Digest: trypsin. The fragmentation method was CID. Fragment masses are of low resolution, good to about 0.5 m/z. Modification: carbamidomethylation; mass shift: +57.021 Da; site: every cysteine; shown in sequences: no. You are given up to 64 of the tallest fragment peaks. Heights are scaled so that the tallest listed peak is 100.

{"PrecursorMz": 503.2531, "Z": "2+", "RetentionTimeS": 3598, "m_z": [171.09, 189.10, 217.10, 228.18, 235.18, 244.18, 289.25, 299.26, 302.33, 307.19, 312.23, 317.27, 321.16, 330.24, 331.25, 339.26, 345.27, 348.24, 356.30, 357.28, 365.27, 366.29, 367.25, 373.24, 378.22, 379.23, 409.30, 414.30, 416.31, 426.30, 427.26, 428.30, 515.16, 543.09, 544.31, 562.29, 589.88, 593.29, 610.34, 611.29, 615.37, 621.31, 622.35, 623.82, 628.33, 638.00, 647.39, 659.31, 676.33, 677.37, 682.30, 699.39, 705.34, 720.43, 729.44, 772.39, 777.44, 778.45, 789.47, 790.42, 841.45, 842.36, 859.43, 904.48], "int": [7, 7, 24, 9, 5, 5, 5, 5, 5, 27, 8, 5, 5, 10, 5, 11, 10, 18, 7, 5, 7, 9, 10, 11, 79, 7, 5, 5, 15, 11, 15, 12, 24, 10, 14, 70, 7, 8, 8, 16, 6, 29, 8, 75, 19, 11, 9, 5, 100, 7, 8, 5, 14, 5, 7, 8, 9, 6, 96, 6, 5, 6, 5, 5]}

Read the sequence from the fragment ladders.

The precursor, m/z 503.2531 with charge state 2+, has neutral mass 1004.492 Da.

The y series is read from the C-terminus and starts from water plus a proton (19.018):
y2 307.19: +288.17 = perhaps C(+57.02) + K/Q (order unknown)
y3 378.22: +71.03 = A
y5 562.29: +184.07 = perhaps A + L/I, or P + S (order unknown)
y6 676.33: +114.04 = N
y7 789.47: +113.14 = L/I
y8 904.48: +115.01 = D
Subtract the last y ion from the whole peptide (MH+): 101.02 = T

Starting from a proton (1.007), the b series reads from the N-terminus:
b2 217.10: +216.09 = perhaps D + T, or E + S (order unknown)
b3 330.24: +113.14 = L/I
b5 515.16: +184.92 = perhaps A + N, or G + K/Q (order unknown)
b6 628.33: +113.17 = L/I
b7 699.39: +71.06 = A
b8 859.43: +160.04 = C(+57.02)
Spacing between the final b ion and MH+ minus water: 128.06 = K/Q

b 515.16 plus y 562.29 differs from the neutral mass plus two protons by 70.94 = A

Assigned peptide TDLNAIACK, theoretical mass 1004.496 Da. The masses do not tell L from I or K from Q, so that choice is not read from the ladders.

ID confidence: almost certain
Peak identities:
676.33 y6
789.47 y7
378.22 y3
562.29 y5
307.19 y2
515.16 b5
217.10 b2
628.33 b6
611.29 b6-NH3
427.26 b4-NH3
544.31 y5-H2O
426.30 b4-H2O
330.24 b3
682.30 b7-NH3
772.39 y7-NH3
312.23 b3-H2O
610.34 b6-H2O
379.23 y3 iso1
189.10 a2
677.37 y6 iso1
790.42 y7 iso1
842.36 b8-NH3
302.33 a3
859.43 b8
841.45 b8-H2O
904.48 y8
659.31 y6-NH3
289.25 y2-H2O
699.39 b7